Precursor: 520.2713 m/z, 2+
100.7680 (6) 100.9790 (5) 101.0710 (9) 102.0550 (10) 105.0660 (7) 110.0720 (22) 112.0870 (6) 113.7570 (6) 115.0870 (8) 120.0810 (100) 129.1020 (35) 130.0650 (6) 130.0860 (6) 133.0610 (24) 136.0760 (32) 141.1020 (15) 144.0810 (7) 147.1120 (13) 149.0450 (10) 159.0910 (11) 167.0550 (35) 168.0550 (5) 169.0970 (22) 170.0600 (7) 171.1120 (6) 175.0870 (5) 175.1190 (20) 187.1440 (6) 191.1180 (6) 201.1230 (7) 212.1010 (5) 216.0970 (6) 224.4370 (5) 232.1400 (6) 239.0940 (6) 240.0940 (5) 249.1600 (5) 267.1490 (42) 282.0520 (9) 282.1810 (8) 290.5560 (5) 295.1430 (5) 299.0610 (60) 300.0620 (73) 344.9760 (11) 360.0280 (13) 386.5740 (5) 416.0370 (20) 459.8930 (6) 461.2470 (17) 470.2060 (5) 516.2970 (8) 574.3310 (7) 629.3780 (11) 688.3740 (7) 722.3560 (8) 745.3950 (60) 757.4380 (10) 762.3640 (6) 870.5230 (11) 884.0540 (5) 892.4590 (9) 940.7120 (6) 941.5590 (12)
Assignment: FFGNLTQGR [near certain, 99%]
Formula: C47H70N14O13 | Calculated monoisotopic mass: 1038.5247 Da | Mass error: +3.2 ppm | Backbone bonds with an ion: 7 of 8 | Source protein: PGL/p-HBAD biosynthesis rhamnosyltransferase (Rv2962c, P9WN09) | Taxon: Mycobacterium tuberculosis | Order taken from the database: T6-Q7
Marked peaks:
100.7680 (6) [?] 100.9790 (5) [?] 101.0710 (9) [immonium Q] 102.0550 (10) [?] 105.0660 (7) [?] 110.0720 (22) [?] 112.0870 (6) [immonium R-NH3] 113.7570 (6) [?] 115.0870 (8) [?] 120.0810 (100) [immonium F] 129.1020 (35) [?] 130.0650 (6) [?] 130.0860 (6) [?] 133.0610 (24) [?] 136.0760 (32) [?] 141.1020 (15) [?] 144.0810 (7) [?] 147.1120 (13) [?] 149.0450 (10) [?] 159.0910 (11) [?] 167.0550 (35) [?] 168.0550 (5) [?] 169.0970 (22) [?] 170.0600 (7) [?] 171.1120 (6) [?] 175.0870 (5) [?] 175.1190 (20) [y1] 187.1440 (6) [?] 191.1180 (6) [?] 201.1230 (7) [?] 212.1010 (5) [?] 216.0970 (6) [?] 224.4370 (5) [?] 232.1400 (6) [y2] 239.0940 (6) [?] 240.0940 (5) [?] 249.1600 (5) [?] 267.1490 (42) [a2] 282.0520 (9) [?] 282.1810 (8) [?] 290.5560 (5) [?] 295.1430 (5) [b2] 299.0610 (60) [?] 300.0620 (73) [?] 344.9760 (11) [?] 360.0280 (13) [?] 386.5740 (5) [?] 416.0370 (20) [?] 459.8930 (6) [?] 461.2470 (17) [y4] 470.2060 (5) [?] 516.2970 (8) [?] 574.3310 (7) [y5] 629.3780 (11) [?] 688.3740 (7) [y6] 722.3560 (8) [?] 745.3950 (60) [y7] 757.4380 (10) [?] 762.3640 (6) [?] 870.5230 (11) [?] 884.0540 (5) [?] 892.4590 (9) [y8] 940.7120 (6) [?] 941.5590 (12) [?]

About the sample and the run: Species in the dataset: Homo sapiens and Mycobacterium tuberculosis H37Rv. Recorded for this sample: material: exhaled breath condensate; extract: total protein, trypsin digest. The digesting enzyme was trypsin. MS instrument: Q Exactive HF-X.